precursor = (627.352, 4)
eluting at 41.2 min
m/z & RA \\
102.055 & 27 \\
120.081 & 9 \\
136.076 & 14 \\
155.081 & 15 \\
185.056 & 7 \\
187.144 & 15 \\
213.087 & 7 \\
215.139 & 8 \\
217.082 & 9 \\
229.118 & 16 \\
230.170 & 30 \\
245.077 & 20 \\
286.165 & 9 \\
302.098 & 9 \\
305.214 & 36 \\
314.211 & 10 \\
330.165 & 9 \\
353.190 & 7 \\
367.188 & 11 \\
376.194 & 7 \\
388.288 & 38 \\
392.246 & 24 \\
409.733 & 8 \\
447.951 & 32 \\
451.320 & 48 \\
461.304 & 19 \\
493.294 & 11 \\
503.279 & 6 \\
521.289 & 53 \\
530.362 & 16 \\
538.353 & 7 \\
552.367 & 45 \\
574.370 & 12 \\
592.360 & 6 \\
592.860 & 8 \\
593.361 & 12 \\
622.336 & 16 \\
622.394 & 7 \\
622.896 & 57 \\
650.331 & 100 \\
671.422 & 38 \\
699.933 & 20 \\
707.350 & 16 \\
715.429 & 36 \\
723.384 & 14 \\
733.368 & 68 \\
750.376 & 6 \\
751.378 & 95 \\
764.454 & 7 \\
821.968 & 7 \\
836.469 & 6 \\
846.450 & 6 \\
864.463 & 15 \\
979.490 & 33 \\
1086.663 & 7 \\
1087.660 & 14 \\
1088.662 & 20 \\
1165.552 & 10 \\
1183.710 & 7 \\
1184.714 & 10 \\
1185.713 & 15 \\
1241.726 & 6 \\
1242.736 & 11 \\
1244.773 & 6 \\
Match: (tmtpro)-SEETLDEGPPK(tmtpro)YTK(tmtpro)
Match probability: 99%
Close rivals: none found
Mods: a TMTpro tag on the N-terminus, a TMTpro tag on K11 and a TMTpro tag on K14
Elemental formula: C93[13C]21H183N19[15N]6O36
Calculated monoisotopic mass: 2505.3784 Da
Share of listed intensity explained: 75%
Cleavages seen: 13 of 13
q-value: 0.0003
Protein's organism: Homo sapiens
Neutral mass: 2505.379 Da
Residues whose order the peaks leave open: none
Peak labels:
451.32 → y1
552.37 → y2
715.43 → y3
574.37 → y4 2+
1244.77 → y5
622.90 → y5 2+
671.42 → y6 2+
447.95 → y6 3+
699.93 → y7 2+
764.45 → y8 2+
821.97 → y9 2+
392.25 → b1
521.29 → b2
650.33 → b3
751.38 → b4
864.46 → b5
979.49 → b6
1165.55 → b8
503.28 → b2-H2O
733.37 → b4-H2O
846.45 → b5-H2O
493.29 → a2
622.34 → a3
723.38 → a4
836.47 → a5
155.08 → int GP
187.14 → int TL-CO
215.14 → int TL
217.08 → int DE-CO
229.12 → int LD
245.08 → int DE
302.10 → int DEG
330.17 → int TLD
530.36 → int PK(tmtpro)
102.06 → immonium E
136.08 → immonium Y
305.21 → cleaved tag

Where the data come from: Origin (species): Homo sapiens. The sample: strain: HEK293; material: cells; fraction: 8. The protein sample was treated with trypsin for digestion. Which instrument and fragmentation? Q Exactive and HCD.